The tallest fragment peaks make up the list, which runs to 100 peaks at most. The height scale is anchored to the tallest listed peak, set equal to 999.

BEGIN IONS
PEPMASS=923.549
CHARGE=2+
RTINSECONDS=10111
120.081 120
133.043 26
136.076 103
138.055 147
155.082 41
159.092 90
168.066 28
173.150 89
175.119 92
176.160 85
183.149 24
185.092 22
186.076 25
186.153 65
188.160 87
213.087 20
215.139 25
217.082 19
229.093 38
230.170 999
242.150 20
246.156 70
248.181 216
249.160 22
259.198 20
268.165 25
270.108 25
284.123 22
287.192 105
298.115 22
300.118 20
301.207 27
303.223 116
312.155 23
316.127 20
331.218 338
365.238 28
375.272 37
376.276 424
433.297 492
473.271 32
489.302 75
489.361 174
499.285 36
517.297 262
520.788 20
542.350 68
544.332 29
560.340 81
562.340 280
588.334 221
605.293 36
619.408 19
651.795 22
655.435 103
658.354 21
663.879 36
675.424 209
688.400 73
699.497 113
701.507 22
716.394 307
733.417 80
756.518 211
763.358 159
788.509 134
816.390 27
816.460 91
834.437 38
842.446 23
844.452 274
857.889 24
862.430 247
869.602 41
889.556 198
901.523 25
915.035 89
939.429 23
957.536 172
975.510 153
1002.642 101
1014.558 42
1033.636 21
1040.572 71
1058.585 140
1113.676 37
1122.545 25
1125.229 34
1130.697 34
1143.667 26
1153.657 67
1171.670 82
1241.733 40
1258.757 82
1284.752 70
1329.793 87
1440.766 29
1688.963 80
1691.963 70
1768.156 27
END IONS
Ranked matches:
1. [TMT6plex]-TWAQQLTLLEGK[TMT6plex] - 99%
Mods: a TMT 6/10/11-plex tag on the N-terminus and a TMT 6/10/11-plex tag on K12; Formula: C79[13C]8H142N18[15N]2O23; Theoretical neutral mass: 1845.0766 Da; Matched intensity: 61%; Bond coverage: 11 of 11; Protein match: Nesprin-1 (SYNE1, Q8NF91); Location: 2978-2989; Stretches of unproven order: none
Peak annotations:
230.170,tag ion
433.297,y2
376.276,y1
331.218,b1
716.394,b4
562.340,y3
844.452,b5
517.297,b2
588.334,b3
675.424,y4
889.556,y6
957.536,b6
1058.585,b7
788.509,y5
303.223,a1
1002.642,y7
816.460,a5
159.092,imm(W)
915.035,precursor-17(2+)
1329.793,y10
1258.757,y9
1171.670,b8
560.340,a3
489.302,a2
688.400,a4
1040.572,b7-18
1284.752,b9
1153.657,b8-18
1241.733,y9-17
1113.676,y8-17
499.285,b2-18
1130.697,y8
544.332,y3-18
1143.667,a8
215.139,int. LT
242.150,int. QL

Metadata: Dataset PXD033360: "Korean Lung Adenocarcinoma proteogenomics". Organism: Homo sapiens. The sample: material: lung tissue; clinical group: never-smoker lung adenocarcinoma without EGFR or ALK alteration; extract: tryptic peptides, high-pH reversed-phase fraction, global proteome; fraction: 19. Enzyme used for proteolysis: trypsin. Instrument: Q Exactive, HCD.